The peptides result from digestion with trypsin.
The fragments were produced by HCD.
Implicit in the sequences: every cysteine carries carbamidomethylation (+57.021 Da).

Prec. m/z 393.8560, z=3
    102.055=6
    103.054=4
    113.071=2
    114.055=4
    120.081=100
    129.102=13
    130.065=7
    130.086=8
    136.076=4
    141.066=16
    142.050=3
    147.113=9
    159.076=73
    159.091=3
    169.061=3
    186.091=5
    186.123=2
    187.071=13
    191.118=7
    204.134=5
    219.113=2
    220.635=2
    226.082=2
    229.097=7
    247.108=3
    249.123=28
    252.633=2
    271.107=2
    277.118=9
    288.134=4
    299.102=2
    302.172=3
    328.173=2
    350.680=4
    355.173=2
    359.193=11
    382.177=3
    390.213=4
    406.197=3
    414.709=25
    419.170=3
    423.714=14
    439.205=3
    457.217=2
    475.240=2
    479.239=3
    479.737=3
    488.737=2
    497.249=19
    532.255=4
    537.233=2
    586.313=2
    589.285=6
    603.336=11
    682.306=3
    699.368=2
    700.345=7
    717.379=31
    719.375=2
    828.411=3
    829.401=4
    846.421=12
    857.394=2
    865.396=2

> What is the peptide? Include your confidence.
#1 DAFENGRWGK [0.99]

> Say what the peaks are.
y1 (147.113) | y2 (204.134) | y3 (390.213) | y5 (603.336) | y5^2+ (302.172) | y6 (717.379) | y6^2+ (359.193) | y7 (846.421) | y7^2+ (423.714) | y8^2+ (497.249) | b2 (187.071) | y1-H2O (129.102) | y1-NH3 (130.086) | y2-H2O (186.123) | y5-NH3 (586.313) | y6-NH3 (700.345) | y6-NH3^2+ (350.680) | y7-H2O (828.411) | y7-NH3 (829.401) | y7-H2O^2+ (414.709) | y8-NH3^2+ (488.737) | b2-H2O (169.061) | a2 (159.076) | int(AF-CO) (191.118) | int(AF) (219.113) | int(FE-CO) (249.123) | int(FE) (277.118) | int(NGR) (328.173) | int(ENGR) (457.217) | immonium E (102.055) | immonium F (120.081) | immonium W (159.091)

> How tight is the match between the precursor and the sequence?
Calculated m/z 393.8562 implies an error of -0.6 ppm.

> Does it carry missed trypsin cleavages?
Uncut after R7; total 1.